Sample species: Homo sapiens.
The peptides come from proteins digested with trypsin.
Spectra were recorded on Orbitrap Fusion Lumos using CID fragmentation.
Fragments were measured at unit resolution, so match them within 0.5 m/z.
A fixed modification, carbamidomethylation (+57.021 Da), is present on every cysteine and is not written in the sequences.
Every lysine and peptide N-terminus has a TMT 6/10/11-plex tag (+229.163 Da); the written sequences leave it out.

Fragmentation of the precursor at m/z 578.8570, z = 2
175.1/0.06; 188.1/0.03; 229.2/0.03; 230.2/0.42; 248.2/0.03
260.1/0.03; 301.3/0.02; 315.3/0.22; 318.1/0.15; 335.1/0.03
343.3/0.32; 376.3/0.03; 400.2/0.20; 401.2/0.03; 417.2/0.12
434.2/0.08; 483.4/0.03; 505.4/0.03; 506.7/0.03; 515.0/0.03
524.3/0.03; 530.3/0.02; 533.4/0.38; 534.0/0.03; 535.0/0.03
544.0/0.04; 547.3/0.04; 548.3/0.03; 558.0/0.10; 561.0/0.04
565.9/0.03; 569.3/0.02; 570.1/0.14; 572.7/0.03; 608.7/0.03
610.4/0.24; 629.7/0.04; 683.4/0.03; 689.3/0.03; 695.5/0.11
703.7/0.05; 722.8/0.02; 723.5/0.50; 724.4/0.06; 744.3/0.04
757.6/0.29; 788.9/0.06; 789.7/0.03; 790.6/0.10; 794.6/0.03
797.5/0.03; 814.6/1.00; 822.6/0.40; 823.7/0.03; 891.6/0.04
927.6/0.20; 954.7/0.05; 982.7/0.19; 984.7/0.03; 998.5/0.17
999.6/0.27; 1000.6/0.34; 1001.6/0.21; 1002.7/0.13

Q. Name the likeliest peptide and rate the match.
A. IGPLIVCR
Estimated probability: 99%
Not ruled out: none

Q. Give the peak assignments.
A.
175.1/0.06 y1; 188.1/0.03 n/a; 229.2/0.03 n/a; 230.2/0.42 n/a; 248.2/0.03 n/a
260.1/0.03 n/a; 301.3/0.02 n/a; 315.3/0.22 a1; 318.1/0.15 y2-NH3; 335.1/0.03 y2
343.3/0.32 b1; 376.3/0.03 n/a; 400.2/0.20 b2; 401.2/0.03 b2 M+1; 417.2/0.12 y3-NH3
434.2/0.08 y3; 483.4/0.03 n/a; 505.4/0.03 n/a; 506.7/0.03 n/a; 515.0/0.03 n/a
524.3/0.03 n/a; 530.3/0.02 y4-NH3; 533.4/0.38 n/a; 534.0/0.03 n/a; 535.0/0.03 n/a
544.0/0.04 n/a; 547.3/0.04 y4; 548.3/0.03 n/a; 558.0/0.10 n/a; 561.0/0.04 n/a
565.9/0.03 n/a; 569.3/0.02 n/a; 570.1/0.14 parent-H2O^2+; 572.7/0.03 n/a; 608.7/0.03 n/a
610.4/0.24 b4; 629.7/0.04 n/a; 683.4/0.03 n/a; 689.3/0.03 n/a; 695.5/0.11 n/a
703.7/0.05 n/a; 722.8/0.02 n/a; 723.5/0.50 b5; 724.4/0.06 b5 M+1; 744.3/0.04 n/a
757.6/0.29 y6; 788.9/0.06 n/a; 789.7/0.03 n/a; 790.6/0.10 n/a; 794.6/0.03 a6
797.5/0.03 y7-NH3; 814.6/1.00 y7; 822.6/0.40 b6; 823.7/0.03 b6 M+1; 891.6/0.04 n/a
927.6/0.20 n/a; 954.7/0.05 n/a; 982.7/0.19 b7; 984.7/0.03 n/a; 998.5/0.17 n/a
999.6/0.27 n/a; 1000.6/0.34 n/a; 1001.6/0.21 n/a; 1002.7/0.13 n/a